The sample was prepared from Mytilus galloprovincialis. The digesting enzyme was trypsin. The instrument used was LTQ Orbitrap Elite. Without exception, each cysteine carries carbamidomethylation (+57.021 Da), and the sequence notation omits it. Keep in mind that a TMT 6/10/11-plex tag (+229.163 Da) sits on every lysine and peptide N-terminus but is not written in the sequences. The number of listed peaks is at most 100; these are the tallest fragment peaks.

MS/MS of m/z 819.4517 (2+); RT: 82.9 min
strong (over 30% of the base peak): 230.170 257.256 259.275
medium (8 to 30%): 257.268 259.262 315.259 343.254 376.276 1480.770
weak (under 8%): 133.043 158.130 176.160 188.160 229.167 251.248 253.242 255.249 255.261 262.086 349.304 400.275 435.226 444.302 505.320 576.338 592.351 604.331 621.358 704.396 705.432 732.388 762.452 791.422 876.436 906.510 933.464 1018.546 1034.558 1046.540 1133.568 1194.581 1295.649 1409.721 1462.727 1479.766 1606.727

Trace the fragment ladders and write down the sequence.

Neutral precursor mass: 1636.889 Da, from m/z 819.4517 at charge 2+.

y ladder as read from the C-terminus, with water plus a proton (19.018) as the base:
y1 376.276: +357.258 = K(+229.16)
y2 505.320: +129.044 = E
y3 592.351: +87.031 = S
y4 705.432: +113.081 = L/I
y5 762.452: +57.020 = G
y7 906.510: +144.058 = a gap, perhaps G + S
y8 1034.558: +128.048 = Q
y9 1194.581: +160.023 = C(+57.02)
The gap from the last y ion to the whole peptide (MH+) is 443.32, which corresponds to an unassigned stretch

With a proton (1.007) as the starting point, the b ladder from the N-terminus reads:
b1 343.254: +342.247 = L/I with the terminal +229.16
b2 444.302: +101.048 = T
b3 604.331: +160.029 = C(+57.02)
b4 732.388: +128.057 = Q
b6 876.436: +144.048 = a gap, perhaps G + S
b7 933.464: +57.028 = G
b8 1046.540: +113.076 = L/I
b9 1133.568: +87.028 = S
The gap from the last b ion to the whole peptide (MH+, less water) is 486.32, which corresponds to a gap, perhaps E + K(+229.16)

Together the steps give LTCQ<144.048>GLSEK, with each open stretch written as its mass. Each L may be isoleucine.

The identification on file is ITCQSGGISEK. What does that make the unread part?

SG weighs 144.053, for the gap of 144.048.
The peptide's calculated mass is 1636.886 Da.

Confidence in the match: high, 99%
Labelled peaks: y1 = 376.276 | y2 = 505.320 | y3 = 592.351 | y4 = 705.432 | y5 = 762.452 | y7 = 906.510 | y8 = 1034.558 | y9 = 1194.581 | y10 = 1295.649 | b1 = 343.254 | b2 = 444.302 | b3 = 604.331 | b4 = 732.388 | b6 = 876.436 | b7 = 933.464 | b8 = 1046.540 | b9 = 1133.568 | a1 = 315.259 | a3 = 576.338 | a4 = 704.396 | a8 = 1018.546 | immonium C(cam) = 133.043 | cleaved tag = 230.170